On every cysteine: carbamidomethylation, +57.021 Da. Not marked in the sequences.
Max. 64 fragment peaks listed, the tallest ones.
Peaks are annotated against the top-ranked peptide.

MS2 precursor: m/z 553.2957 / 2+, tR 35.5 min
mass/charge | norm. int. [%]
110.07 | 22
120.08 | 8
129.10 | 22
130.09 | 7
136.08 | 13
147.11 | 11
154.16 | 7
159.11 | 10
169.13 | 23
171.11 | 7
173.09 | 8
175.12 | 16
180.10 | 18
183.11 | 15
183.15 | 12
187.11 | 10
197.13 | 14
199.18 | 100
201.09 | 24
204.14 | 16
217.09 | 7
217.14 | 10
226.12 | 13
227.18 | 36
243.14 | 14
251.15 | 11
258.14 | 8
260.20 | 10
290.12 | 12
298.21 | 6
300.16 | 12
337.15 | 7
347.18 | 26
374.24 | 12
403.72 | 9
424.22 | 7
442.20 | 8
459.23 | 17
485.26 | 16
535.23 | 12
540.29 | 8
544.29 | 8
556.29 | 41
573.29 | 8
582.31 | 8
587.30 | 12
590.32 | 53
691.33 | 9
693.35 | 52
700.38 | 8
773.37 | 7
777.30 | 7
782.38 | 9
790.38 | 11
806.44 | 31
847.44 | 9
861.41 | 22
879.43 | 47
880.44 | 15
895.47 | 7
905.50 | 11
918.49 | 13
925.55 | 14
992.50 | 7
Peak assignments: 175.12 is y1, 485.26 is y3, 556.29 is y4, 693.35 is y5, 347.18 is y5^2, 806.44 is y6, 403.72 is y6^2, 905.50 is y7, 201.09 is b2, 300.16 is b3, 173.09 is a2, 544.29 is p-H2O^2, 110.07 is Imm-H, 120.08 is Imm-F, 136.08 is Imm-Y
Sequence: EAVLHAYFR - very strong
PTMs: none
Elemental formula: C52H76N14O13
Calculated monoisotopic mass: 1104.5716 Da
Backbone bonds with an ion: 6 of 8

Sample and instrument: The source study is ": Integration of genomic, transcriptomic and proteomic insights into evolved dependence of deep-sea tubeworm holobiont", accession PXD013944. Trophosome proteins extracted, separated by SDS-PAGE, in-gel trypsin digested; LC-MS/MS on LTQ Orbitrap; Mascot search against host and symbiont databases, emPAI quantitation. Recorded for this sample: organism: Paraescarpia echinospica with endosymbiont; material: trophosome; setting: deep-sea cold seep. Digestion of the proteins employed trypsin. The mass spectrometer was LTQ Orbitrap.